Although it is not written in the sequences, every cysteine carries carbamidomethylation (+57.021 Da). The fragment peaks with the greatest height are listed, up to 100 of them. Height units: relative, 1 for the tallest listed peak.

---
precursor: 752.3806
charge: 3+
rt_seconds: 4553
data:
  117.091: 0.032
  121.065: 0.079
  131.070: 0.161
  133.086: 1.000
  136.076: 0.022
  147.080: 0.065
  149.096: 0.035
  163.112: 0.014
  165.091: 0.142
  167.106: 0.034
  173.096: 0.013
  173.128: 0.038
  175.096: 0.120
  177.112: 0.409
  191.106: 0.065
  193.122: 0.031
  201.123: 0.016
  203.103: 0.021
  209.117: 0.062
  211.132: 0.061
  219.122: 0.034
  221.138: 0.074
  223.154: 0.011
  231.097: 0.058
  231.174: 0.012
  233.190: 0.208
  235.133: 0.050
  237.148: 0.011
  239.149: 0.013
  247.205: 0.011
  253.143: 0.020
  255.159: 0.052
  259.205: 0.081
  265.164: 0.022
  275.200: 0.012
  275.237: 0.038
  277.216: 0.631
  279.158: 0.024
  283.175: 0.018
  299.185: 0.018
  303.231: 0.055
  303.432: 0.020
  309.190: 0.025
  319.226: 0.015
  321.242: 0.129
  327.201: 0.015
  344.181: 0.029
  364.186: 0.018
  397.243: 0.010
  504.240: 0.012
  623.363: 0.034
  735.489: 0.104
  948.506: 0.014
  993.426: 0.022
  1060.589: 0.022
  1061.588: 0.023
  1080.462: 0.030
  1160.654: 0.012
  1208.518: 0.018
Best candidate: SIYVSATVILQSGSDMVEAER, probability 90%
Modified residues: none
Bonds covered: 6 of 20
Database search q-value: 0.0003
Source protein: Complement C3 (C3, Q2UVX4)
Position in protein: 322-342
Organism: Bos taurus
Neutral mass: 2254.120 Da
Order not shown by the fragments: S1-I2, V4-L10, G13-V17, E18-R21
Peak identities: 136.08 = imm. Y, 173.13 = a2, 201.12 = b2, 364.19 = b3, 504.24 = y4, 993.43 = y9, 1080.46 = y10, 1208.52 = y11

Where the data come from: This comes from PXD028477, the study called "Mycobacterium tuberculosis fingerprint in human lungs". Organisms in this study: Homo sapiens and Mycobacterium tuberculosis H37Rv. The sample: material: exhaled breath condensate; extract: total protein, trypsin digest. Digestion enzyme: trypsin. Instrument = Q Exactive HF-X.